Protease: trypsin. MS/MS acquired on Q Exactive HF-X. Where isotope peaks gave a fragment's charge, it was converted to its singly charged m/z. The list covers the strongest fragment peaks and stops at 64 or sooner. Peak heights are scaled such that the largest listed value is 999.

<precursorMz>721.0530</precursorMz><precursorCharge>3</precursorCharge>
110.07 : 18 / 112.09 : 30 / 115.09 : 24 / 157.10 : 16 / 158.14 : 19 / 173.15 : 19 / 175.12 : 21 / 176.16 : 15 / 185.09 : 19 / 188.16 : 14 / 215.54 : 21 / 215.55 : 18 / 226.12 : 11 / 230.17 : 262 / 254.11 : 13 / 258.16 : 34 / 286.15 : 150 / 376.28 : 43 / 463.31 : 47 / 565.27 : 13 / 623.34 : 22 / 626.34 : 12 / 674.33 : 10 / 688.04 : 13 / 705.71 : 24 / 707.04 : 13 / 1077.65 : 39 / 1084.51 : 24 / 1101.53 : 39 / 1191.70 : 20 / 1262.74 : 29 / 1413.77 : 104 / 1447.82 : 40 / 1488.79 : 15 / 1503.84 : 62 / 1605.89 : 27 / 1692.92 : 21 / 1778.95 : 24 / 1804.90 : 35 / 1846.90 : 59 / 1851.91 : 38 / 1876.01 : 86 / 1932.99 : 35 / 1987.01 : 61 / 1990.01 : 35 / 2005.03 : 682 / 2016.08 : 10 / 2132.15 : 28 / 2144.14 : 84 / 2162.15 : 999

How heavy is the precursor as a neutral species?
Applying (m/z − 1.00728) × 3 yields 2160.137 Da.

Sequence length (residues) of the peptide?
16 residues long.

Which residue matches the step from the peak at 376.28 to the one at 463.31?
The step is 87.03; serine (S) has residue mass 87.03 and matches it.

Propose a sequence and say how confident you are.
1. (ac)-SRPSSTGPSANK(tmt)PC(cam)SK(tmt), 99%

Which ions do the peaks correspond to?
112.09 imm. R-NH3
230.17 intact tag
258.16 a2
286.15 b2
376.28 y1
463.31 y2
623.34 y3
1077.65 y5
1084.51 b11
1191.70 y6
1262.74 y7
1503.84 y10
1778.95 y13
1876.01 y14

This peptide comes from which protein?
E3 ubiquitin-protein ligase SIAH2 (SIAH2, O43255), residues 2 to 17.